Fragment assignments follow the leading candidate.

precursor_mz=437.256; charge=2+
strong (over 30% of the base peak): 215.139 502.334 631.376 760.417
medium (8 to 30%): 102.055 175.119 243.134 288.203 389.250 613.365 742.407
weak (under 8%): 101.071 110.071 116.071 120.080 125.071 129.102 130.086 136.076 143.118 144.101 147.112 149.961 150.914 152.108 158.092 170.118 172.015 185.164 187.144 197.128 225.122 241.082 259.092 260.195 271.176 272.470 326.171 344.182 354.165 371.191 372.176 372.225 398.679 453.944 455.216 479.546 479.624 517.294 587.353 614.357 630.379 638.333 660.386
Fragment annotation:
| m/z | ion |
|---|---|
| 631.38 | y5 |
| 215.14 | a2 |
| 760.42 | y6 |
| 502.33 | y4 |
| 243.13 | b2 |
| 175.12 | y1 |
| 389.25 | y3 |
| 742.41 | y6-H2O |
| 613.37 | y5-H2O |
| 102.06 | immonium E |
| 288.20 | y2 |
| 271.18 | y2-NH3 |
| 372.23 | y3-NH3 |
| 372.18 | b3 |
| 259.09 | int. EE |
| 158.09 | y1-NH3 |
| 344.18 | a3 |
| 241.08 | int. EE-H2O |
| 354.17 | b3-H2O |
| 225.12 | b2-H2O |
Ranking:
- LEELTLR [secure, 99%]
PTMs: none; Calculated mass: 872.4967 Da; Bonds covered: 6 of 6; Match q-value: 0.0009; Source protein: Hypoxia up-regulated protein 1 (Hyou1, Q9JKR6); Location: 723-729

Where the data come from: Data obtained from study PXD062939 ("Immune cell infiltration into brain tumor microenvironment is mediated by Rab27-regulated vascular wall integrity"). Source species: Mus musculus. Sample details: genotype: Rab27a/b double heterozygous; time: 3 months of age. The protease used was trypsin. Acquisition instrument: Orbitrap Fusion.